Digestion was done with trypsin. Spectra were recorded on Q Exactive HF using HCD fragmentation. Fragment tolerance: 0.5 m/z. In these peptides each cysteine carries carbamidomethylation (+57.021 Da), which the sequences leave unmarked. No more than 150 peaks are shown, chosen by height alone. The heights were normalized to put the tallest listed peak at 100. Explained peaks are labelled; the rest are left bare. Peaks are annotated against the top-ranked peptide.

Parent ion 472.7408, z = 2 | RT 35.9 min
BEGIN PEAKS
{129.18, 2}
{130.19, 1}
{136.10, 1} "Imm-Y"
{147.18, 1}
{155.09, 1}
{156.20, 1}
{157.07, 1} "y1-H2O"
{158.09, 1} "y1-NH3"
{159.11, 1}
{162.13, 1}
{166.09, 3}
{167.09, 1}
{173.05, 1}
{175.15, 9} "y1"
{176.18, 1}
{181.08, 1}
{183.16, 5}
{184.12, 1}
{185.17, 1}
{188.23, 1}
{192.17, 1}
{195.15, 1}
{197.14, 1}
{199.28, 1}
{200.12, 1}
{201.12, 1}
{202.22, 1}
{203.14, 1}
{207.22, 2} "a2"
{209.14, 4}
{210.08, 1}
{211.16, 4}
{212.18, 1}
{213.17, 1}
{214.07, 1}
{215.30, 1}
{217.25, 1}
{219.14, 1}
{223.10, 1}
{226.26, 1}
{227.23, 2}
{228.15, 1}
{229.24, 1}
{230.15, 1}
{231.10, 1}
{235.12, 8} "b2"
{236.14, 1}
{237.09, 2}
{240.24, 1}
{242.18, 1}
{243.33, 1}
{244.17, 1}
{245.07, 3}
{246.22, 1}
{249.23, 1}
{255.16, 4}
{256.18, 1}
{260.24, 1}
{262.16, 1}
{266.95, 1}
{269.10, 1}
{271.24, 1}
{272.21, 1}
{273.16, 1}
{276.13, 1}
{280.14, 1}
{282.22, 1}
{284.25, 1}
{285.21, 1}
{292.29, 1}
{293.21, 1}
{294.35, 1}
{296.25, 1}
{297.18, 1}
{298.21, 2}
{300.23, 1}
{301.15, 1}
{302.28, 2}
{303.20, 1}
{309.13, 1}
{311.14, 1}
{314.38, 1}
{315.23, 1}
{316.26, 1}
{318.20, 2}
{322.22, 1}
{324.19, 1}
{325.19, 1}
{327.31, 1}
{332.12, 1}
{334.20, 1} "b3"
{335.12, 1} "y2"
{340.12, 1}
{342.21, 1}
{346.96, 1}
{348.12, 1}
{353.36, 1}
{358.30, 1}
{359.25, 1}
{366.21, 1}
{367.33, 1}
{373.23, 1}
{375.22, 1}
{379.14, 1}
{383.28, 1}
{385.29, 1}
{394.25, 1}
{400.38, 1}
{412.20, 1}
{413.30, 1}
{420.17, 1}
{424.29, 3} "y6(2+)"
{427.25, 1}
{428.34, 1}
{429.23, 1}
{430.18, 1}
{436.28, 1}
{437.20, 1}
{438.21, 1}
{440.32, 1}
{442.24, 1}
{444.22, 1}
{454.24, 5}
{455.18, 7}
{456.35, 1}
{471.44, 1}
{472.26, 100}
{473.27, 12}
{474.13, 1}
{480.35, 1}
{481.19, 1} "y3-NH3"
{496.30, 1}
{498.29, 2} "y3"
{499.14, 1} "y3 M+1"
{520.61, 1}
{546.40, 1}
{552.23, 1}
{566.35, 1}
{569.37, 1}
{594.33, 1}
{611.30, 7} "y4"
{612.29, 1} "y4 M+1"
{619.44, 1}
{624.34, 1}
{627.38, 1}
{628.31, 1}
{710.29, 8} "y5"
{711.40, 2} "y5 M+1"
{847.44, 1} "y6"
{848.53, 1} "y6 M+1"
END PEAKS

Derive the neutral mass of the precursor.
Using (m/z − 1.00728) × 2, the mass is 943.467 Da.

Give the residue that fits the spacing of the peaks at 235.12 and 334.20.
The gap equals 99.08 and corresponds to valine (V), which has a residue mass of 99.07.

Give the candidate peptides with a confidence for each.
  PHVIYCR (99%)

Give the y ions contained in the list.
y1, y2, y3, y4, y5 and y6.

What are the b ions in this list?
b2 and b3.

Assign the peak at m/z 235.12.
Assignment for m/z 235.12: b2, i.e. the first 2 residues (PH), charge 1+.